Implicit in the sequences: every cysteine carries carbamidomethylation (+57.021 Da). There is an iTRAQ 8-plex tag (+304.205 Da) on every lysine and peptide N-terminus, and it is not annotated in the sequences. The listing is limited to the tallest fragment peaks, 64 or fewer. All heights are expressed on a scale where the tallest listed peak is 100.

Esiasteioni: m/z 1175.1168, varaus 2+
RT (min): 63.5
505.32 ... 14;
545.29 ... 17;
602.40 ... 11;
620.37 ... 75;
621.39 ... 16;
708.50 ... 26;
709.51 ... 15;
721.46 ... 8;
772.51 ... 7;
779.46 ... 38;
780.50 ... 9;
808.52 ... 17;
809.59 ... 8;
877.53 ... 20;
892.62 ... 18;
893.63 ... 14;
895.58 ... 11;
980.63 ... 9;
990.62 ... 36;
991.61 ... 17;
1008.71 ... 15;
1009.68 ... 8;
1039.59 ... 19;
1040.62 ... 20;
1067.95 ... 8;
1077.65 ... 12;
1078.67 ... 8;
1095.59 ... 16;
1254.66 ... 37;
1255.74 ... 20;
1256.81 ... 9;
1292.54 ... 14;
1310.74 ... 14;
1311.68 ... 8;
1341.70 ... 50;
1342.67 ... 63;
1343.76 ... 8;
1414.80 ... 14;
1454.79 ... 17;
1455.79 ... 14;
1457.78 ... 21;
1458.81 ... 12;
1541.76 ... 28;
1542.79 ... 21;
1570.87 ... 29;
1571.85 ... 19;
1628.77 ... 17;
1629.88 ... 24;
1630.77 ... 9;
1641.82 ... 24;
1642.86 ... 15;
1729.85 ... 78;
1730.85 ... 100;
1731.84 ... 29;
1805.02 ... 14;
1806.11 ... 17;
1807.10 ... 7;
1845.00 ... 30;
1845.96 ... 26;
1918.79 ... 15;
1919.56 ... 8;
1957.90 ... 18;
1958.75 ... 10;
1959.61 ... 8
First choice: SLDTSSLSSQFLAYIEQR (99%)
Modifications: only the fixed ones | Formula: C96[13C]7H165N26[15N]O35 | Monoisotopic mass: 2348.2167 Da | Intensity explained: 80% | Bonds covered: 13 of 17 | Precursor neutral mass: 2348.219 Da
Marked peaks:
505.32 ... 14 [b2];
545.29 ... 17 [y4];
602.40 ... 11 [b3-H2O];
620.37 ... 75 [b3];
621.39 ... 16 [b3 isotope];
708.50 ... 26 [y5];
709.51 ... 15 [y5 isotope];
721.46 ... 8 [b4];
772.51 ... 7 [?];
779.46 ... 38 [y6];
780.50 ... 9 [?];
808.52 ... 17 [b5];
809.59 ... 8 [b5 isotope];
877.53 ... 20 [b6-H2O];
892.62 ... 18 [y7];
893.63 ... 14 [?];
895.58 ... 11 [b6];
980.63 ... 9 [a7];
990.62 ... 36 [b7-H2O];
991.61 ... 17 [b7-H2O isotope];
1008.71 ... 15 [b7];
1009.68 ... 8 [b7 isotope];
1039.59 ... 19 [y8];
1040.62 ... 20 [?];
1067.95 ... 8 [?];
1077.65 ... 12 [b8-H2O];
1078.67 ... 8 [b8-H2O isotope];
1095.59 ... 16 [b8];
1254.66 ... 37 [y10];
1255.74 ... 20 [y10 isotope];
1256.81 ... 9 [?];
1292.54 ... 14 [?];
1310.74 ... 14 [b10];
1311.68 ... 8 [b10 isotope];
1341.70 ... 50 [y11];
1342.67 ... 63 [?];
1343.76 ... 8 [?];
1414.80 ... 14 [?];
1454.79 ... 17 [y12];
1455.79 ... 14 [y12 isotope];
1457.78 ... 21 [b11];
1458.81 ... 12 [b11 isotope];
1541.76 ... 28 [y13];
1542.79 ... 21 [y13 isotope];
1570.87 ... 29 [b12];
1571.85 ... 19 [b12 isotope];
1628.77 ... 17 [y14];
1629.88 ... 24 [?];
1630.77 ... 9 [?];
1641.82 ... 24 [b13];
1642.86 ... 15 [b13 isotope];
1729.85 ... 78 [y15];
1730.85 ... 100 [y15 isotope];
1731.84 ... 29 [?];
1805.02 ... 14 [b14];
1806.11 ... 17 [b14 isotope];
1807.10 ... 7 [?];
1845.00 ... 30 [y16];
1845.96 ... 26 [y16 isotope];
1918.79 ... 15 [?];
1919.56 ... 8 [?];
1957.90 ... 18 [y17];
1958.75 ... 10 [y17 isotope];
1959.61 ... 8 [?]

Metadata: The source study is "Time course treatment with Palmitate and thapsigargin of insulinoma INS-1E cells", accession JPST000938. Taxon: Rattus rattus. Recorded for this sample: material: INS-1E insulinoma cells; strain: INS-1E. The proteins had been digested by trypsin. The instrument was LTQ Orbitrap Velos, and the fragmentation method was CID. The fragment scans are low resolution (about ±0.5 m/z).